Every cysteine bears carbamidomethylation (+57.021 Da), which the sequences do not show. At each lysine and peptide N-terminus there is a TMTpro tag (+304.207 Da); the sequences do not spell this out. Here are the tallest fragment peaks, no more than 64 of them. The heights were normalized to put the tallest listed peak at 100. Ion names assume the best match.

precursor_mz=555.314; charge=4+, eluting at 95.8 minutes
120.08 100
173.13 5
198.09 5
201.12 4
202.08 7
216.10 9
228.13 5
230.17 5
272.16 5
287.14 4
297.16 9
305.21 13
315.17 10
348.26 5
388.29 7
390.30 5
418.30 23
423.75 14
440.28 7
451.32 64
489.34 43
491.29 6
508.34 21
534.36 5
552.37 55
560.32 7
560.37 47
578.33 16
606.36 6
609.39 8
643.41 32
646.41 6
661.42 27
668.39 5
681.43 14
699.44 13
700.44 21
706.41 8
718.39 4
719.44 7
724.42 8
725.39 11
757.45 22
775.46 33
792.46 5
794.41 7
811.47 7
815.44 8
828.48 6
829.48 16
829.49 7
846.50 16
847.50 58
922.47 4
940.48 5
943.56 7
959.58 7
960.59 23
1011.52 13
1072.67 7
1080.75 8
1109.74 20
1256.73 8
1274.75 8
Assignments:
y1: 451.32
y2: 508.34
y3: 609.39
y4: 724.42
b1: 491.29
b2: 578.33
b3: 725.39
b5: 940.48
b6: 1011.52
y4-H2O: 706.41
b2-H2O: 560.32
b4-H2O: 794.41
b5-H2O: 922.47
internal AVT: 272.16
internal SQA: 287.14
imm. F: 120.08
intact tag: 305.21
Best hit: WSFSQAVTGLIDTGK
Conf.: 99%
Modified residues: only the fixed ones
Molecular formula: C89[13C]14H162N20[15N]4O29
Calculated mass: 2217.2291 Da
Cleavages seen: 9 of 14
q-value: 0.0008
Stretches of unproven order: S4-Q5, V7-I11

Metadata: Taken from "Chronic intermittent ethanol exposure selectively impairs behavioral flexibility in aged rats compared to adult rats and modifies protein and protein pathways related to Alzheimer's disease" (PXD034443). Sample source (organism): Rattus norvegicus. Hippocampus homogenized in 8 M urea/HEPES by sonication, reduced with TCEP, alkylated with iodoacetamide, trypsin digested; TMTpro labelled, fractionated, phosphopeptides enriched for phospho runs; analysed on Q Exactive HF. Conditions of this sample: material: hippocampus; time: aged (70 weeks old at start); tmt mix: ethanol gavage and water gavage rats; fraction: 18. Protein digestion was performed with trypsin. Recorded on Q Exactive HF.